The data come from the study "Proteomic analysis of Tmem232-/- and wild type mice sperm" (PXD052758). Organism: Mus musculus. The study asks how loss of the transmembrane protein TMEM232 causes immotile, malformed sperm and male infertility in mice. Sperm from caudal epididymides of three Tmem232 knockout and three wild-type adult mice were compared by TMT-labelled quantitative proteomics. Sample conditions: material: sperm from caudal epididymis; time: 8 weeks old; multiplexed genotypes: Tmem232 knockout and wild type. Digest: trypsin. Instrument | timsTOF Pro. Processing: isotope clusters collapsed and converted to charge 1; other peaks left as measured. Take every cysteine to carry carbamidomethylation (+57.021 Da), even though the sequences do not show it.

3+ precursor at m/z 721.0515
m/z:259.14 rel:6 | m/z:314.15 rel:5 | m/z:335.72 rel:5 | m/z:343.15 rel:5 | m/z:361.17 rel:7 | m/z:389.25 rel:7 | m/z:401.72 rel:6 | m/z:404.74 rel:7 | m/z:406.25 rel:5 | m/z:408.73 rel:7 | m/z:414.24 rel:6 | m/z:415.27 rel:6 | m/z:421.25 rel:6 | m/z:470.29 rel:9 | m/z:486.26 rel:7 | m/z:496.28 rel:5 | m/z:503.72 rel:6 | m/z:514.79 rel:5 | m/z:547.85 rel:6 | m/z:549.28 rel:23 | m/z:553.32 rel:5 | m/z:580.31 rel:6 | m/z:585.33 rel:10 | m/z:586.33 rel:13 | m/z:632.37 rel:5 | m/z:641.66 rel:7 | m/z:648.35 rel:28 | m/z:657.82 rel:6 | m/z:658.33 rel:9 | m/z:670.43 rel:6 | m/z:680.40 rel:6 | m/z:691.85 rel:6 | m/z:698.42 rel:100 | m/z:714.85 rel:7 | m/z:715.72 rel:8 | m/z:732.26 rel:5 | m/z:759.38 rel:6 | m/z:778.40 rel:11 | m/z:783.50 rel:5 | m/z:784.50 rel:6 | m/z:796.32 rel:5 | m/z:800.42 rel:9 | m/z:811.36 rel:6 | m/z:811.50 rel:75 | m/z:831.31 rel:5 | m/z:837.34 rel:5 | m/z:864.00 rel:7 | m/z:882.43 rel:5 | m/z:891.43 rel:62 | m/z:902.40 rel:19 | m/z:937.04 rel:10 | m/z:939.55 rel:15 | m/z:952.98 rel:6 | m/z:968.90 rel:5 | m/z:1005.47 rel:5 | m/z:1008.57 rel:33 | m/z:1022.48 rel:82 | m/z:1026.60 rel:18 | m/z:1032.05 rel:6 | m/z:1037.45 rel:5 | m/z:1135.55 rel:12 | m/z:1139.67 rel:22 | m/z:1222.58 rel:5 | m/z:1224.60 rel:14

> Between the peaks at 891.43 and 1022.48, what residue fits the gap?
Gap of 131.05 observed, consistent with residue mass 131.04 for methionine (M).

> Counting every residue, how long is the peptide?
Number of residues: 18.

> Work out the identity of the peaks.
389.25,y3 +TLR
549.28,y4 +C
648.35,y5 +V
891.43,y7 +NE
1022.48,y8 +M
1135.55,y9 +L
1222.58,y10 +S
486.26,b4
585.33,b5 +V
698.42,b6 +L
811.50,b7 +L
406.25,b7 2+
939.55,b8 +Q
470.29,b8 2+
1026.60,b9 +S
1139.67,b10 +L
759.38,y6-H2O
680.40,b6-H2O
1008.57,b9-H2O
783.50,a7

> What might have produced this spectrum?
* IRDTVLLQSLMNEVCTLR | 99%

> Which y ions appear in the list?
y3, y4, y5, y7, y8, y9 and y10.

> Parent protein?
Bestrophin-1 (Best1, O88870), residues 201 to 218.